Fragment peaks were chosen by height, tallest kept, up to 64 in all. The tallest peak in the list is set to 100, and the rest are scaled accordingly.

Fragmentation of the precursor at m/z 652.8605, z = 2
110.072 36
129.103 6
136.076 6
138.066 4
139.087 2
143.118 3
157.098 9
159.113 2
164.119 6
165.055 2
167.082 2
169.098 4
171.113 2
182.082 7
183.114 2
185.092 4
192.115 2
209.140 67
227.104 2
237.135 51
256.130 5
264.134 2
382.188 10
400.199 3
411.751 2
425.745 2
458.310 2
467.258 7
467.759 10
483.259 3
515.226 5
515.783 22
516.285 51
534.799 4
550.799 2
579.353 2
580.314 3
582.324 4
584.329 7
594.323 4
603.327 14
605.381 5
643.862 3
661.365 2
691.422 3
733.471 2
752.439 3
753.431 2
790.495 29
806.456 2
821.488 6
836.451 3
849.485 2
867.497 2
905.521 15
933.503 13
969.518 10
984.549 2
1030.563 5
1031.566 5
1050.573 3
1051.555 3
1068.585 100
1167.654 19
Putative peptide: HVYDGKFLARV
Chance of being right: 0.99
Bond coverage: 8 of 10 | From protein: Cholinesterase (BCHE, P06276) | Position in protein: 154-164 | Protein's organism: Homo sapiens
Peaks accounted for:
H immonium	110.072
Y immonium	136.076
a2	209.140
b2	237.135
b3-H2O	382.188
b3	400.199
y4	458.310
b4	515.226
y9^2+	534.799
y10^2+	584.329
b10^2+	594.323
y5	605.381
precursor-H2O^2+	643.862
y6	733.471
y7	790.495
y8	905.521
y9-H2O	1050.573
y9-NH3	1051.555
y9	1068.585
y10	1167.654

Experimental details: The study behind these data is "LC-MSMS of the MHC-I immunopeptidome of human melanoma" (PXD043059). Source species: Homo sapiens. Conditions of this sample: extract: MHC class I immunoprecipitated peptides. No enzymatic digestion preceded the measurement of these peptides. Data acquired on orbitrap.